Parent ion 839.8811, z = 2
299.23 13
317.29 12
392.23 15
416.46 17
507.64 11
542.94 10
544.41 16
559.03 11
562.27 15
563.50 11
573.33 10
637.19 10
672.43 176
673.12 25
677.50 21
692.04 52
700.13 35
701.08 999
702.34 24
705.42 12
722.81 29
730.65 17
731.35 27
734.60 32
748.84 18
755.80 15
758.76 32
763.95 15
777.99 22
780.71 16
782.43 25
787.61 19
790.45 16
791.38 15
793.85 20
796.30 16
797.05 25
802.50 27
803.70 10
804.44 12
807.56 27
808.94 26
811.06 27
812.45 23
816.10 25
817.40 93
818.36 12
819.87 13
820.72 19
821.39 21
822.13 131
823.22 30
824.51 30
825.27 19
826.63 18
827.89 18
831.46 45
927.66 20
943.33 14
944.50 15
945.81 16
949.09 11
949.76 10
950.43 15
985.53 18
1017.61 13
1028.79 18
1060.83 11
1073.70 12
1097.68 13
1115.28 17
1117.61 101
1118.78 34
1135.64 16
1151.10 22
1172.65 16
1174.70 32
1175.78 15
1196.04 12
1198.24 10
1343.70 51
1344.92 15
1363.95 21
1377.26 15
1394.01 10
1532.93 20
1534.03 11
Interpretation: [Carbamidomethyl]-YDPEGDNTGEQVAVK, more likely than not; alternatively YD[Carbamidomethyl]PEGDNTGEQVAVK, less likely
The doubt is over which residue is modified.
Species: Mus musculus
Marked peaks under the best match:
y13 2+: 672.43
y9-H2O: 927.66
y11: 1117.61
y11 13C: 1118.78
y13: 1343.70

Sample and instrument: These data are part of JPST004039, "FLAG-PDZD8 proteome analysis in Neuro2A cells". The sample was obtained from Mus musculus. Proteins were proteolysed with trypsin. Instrument used: LTQ Orbitrap. Fragment m/z values are accurate only to about 0.5.